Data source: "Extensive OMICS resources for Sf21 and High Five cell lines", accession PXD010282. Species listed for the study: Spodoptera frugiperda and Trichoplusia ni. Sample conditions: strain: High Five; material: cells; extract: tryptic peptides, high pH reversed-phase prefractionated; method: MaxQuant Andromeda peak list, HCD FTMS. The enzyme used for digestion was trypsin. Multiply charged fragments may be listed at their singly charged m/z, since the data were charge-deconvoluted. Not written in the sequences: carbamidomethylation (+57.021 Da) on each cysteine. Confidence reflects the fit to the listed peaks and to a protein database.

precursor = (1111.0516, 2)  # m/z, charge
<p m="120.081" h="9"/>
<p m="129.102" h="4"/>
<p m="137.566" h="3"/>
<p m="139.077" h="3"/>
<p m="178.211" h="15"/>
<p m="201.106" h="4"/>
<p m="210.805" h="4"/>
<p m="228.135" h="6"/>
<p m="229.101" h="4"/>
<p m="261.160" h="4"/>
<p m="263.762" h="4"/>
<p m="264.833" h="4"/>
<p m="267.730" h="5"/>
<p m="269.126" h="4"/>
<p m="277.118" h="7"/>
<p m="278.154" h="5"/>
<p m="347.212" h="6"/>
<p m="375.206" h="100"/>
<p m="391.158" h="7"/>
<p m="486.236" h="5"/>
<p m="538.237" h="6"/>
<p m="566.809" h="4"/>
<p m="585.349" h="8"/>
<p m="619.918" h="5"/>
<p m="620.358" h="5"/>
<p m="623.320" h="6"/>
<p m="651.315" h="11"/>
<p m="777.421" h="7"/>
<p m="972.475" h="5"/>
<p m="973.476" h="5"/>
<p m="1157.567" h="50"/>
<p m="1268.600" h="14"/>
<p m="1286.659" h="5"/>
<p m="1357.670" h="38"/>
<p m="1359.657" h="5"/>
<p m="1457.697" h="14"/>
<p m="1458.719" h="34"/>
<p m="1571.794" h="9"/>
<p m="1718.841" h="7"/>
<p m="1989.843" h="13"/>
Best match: LGGFEFLTAQGQDTGNPIPMK
Confidence: 0.90
Bond coverage: 8 of 20 | Order taken from the database: L1-G3, E5-F6, T8-Q10, G11-Q12, D13-N16, P17-P19, M20-K21
Peak annotations: 375.21 is b_4, 1157.57 is y_11, 1457.70 is y_14, 1268.60 is y_12-NH3, 651.32 is b_6, 120.08 is imm. F, 585.35 is y_5, 277.12 is int(FE), 228.14 is b_3, 347.21 is a_4, 623.32 is a_6, 486.24 is b_5-H2O, 973.48 is y_9 M+1, 972.48 is y_9, 278.15 is y_2, 201.11 is int(PM-CO), 261.16 is int(FL), 229.10 is int(PM), 269.13 is int(GNP), 129.10 is y_1-H2O